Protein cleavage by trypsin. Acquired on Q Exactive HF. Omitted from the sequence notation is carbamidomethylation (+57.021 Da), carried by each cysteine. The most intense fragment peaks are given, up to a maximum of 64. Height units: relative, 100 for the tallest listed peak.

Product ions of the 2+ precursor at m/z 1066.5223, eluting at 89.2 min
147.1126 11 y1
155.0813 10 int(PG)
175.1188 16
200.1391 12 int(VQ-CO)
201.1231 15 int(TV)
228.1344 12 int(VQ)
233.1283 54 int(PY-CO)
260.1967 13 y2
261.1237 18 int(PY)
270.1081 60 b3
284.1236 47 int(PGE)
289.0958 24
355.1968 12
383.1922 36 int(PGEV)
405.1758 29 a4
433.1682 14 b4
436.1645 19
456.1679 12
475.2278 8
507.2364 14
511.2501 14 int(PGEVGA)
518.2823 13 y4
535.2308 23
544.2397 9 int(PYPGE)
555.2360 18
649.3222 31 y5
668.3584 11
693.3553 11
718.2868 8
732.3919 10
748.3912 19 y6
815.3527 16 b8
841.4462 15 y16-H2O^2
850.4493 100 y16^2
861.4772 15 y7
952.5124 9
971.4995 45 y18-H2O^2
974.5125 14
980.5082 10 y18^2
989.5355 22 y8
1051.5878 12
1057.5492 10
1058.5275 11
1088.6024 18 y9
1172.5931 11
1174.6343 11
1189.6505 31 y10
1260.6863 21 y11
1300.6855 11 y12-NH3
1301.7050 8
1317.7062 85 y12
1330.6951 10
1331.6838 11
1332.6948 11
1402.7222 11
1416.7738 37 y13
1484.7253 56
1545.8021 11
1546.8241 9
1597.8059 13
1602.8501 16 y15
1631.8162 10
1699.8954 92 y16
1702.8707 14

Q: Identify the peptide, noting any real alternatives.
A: GDPYPGEVGATVQLVMEELK
Estimated confidence: probable, 90%
Alternative assignments: none close

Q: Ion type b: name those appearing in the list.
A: b3, b4 and b8.

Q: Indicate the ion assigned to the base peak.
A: What appears at m/z 850.4493 is y16^2, namely the last 16 residues (PGEVGATVQLVMEELK), charge 2+.

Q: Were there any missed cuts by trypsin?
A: The peptide contains none.